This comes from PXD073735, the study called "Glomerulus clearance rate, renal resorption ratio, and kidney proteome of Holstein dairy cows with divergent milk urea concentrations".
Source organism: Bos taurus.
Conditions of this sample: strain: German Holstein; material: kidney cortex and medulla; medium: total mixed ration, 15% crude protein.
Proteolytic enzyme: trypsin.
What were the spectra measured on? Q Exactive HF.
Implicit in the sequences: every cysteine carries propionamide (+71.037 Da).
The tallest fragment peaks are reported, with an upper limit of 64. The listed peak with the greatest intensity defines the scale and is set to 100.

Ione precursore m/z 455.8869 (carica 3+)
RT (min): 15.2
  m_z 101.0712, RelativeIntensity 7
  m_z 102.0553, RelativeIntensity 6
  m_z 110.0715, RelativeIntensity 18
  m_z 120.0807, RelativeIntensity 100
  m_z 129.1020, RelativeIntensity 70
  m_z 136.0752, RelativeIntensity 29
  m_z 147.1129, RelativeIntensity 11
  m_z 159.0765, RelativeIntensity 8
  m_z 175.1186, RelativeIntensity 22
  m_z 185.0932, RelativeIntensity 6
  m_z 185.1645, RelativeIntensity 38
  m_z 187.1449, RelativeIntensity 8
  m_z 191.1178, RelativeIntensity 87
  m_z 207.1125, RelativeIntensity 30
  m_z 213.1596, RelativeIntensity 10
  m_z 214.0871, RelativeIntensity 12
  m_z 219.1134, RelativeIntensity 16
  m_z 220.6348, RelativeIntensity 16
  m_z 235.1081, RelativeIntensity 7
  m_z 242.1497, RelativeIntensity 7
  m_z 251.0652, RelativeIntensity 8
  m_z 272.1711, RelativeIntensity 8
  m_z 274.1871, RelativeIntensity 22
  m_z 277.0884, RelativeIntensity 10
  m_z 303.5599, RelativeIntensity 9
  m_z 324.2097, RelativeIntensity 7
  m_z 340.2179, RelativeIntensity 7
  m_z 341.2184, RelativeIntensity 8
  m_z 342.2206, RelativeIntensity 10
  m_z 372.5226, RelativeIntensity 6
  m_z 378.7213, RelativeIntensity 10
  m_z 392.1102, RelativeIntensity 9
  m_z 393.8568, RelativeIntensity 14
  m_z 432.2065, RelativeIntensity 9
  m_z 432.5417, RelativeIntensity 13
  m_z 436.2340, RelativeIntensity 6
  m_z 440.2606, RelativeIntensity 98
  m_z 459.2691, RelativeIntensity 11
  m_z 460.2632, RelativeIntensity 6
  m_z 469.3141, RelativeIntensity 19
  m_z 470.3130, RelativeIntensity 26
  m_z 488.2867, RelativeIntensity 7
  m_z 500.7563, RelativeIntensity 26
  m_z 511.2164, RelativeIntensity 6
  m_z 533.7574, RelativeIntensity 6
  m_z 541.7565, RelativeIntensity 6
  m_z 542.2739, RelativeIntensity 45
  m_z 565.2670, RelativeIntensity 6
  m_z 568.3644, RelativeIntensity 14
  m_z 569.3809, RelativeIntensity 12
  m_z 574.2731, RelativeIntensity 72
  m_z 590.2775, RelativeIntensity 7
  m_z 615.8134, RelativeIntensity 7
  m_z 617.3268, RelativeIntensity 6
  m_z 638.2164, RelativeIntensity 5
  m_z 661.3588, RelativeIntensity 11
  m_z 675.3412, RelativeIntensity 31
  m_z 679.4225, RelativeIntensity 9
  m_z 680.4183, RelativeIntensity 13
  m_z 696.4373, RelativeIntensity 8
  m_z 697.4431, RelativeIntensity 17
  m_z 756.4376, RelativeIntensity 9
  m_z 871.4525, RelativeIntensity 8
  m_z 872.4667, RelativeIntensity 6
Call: AFM[+15.9949]EDSTKPAPR
Est. probability: 0.99
Also possible: nothing close
Modifications: oxidation on M3; Formula: C58H92N16O20S; Theoretical neutral mass: 1364.6395 Da; Intensity explained: 48%; Backbone bonds with an ion: 8 of 11; From protein: Olfactomedin like 1 (OLFML1, F1N583); Precursor neutral mass: 1364.639 Da; Order not shown by the fragments: S6-K8, P9-A10
Annotated peaks:
* 175.1186 = y1
* 272.1711 = y2
* 440.2606 = y4
* 220.6348 = y4 2+
* 756.4376 = y7
* 378.7213 = y7 2+
* 436.2340 = y8 2+
* 500.7563 = y9 2+
* 574.2731 = y10 2+
* 432.2065 = y11 3+
* 219.1134 = b2
* 542.2739 = y10-CH4SO 2+
* 565.2670 = y10-H2O 2+
* 191.1178 = a2
* 392.1102 = internal M[+15.9949]ED
* 102.0553 = immonium E
* 120.0807 = immonium F
* 432.5417 = y11 3+ isotope